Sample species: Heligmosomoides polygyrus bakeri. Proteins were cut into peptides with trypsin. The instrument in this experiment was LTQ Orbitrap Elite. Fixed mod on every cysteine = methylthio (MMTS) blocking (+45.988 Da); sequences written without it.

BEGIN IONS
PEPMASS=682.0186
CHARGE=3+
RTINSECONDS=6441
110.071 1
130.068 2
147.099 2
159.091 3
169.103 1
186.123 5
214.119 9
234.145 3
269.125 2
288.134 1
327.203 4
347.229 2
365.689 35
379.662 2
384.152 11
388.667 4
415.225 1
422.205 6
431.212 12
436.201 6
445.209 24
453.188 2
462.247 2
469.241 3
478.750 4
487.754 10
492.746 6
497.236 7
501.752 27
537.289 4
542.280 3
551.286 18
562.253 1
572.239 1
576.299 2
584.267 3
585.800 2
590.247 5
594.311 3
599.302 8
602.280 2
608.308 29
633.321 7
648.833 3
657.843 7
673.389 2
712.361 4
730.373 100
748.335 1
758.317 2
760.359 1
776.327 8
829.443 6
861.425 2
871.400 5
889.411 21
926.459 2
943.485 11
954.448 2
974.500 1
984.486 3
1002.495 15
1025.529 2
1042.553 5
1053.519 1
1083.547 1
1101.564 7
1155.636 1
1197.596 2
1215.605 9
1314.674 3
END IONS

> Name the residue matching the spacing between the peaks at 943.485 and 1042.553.
It works out to 99.068, which fits valine (V) (residue mass 99.068).

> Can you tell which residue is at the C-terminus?
K (lysine).

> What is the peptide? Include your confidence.
EWHHWLIVNVPGNDISK (near certain)

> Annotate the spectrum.
730.37: y7
365.69: y7++
608.31: b9++
501.75: b7++
445.21: b6++
889.41: b6
551.29: b8++
1002.50: b7
943.49: y9
384.15: internal PGND
214.12: internal VN
1215.61: b9
599.30: b9-H2O++
776.33: b5
633.32: y6
1101.56: b8
657.84: b10++
497.24: internal PGNDI
829.44: y8
436.20: b6-H2O++
492.75: b7-H2O++
1042.55: y10
186.12: internal VN-CO
590.25: b4
871.40: b6-H2O
712.36: y7-H2O
388.67: b5++
327.20: internal IVN
984.49: b7-H2O
648.83: b10-H2O++
1314.67: b10
542.28: b8-H2O++
234.15: y2
584.27: internal PGNDIS
159.09: W immonium
453.19: b3
347.23: y3
758.32: b5-H2O
1197.60: b9-H2O
926.46: y9-NH3
576.30: y5
269.13: internal PGN
1025.53: y10-NH3
379.66: b5-H2O++
748.34: a5
572.24: b4-H2O
415.23: y8++
974.50: a7
1083.55: b8-H2O
1155.64: y11
110.07: H immonium
288.13: a2
562.25: a4

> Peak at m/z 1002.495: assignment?
That's b7 at m/z 1002.495, in other words the first 7 residues (EWHHWLI), charge 1+.

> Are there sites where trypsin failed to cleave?
No missed cleavages.

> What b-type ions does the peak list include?
b3, b4, b5, b6, b7, b8, b9 and b10.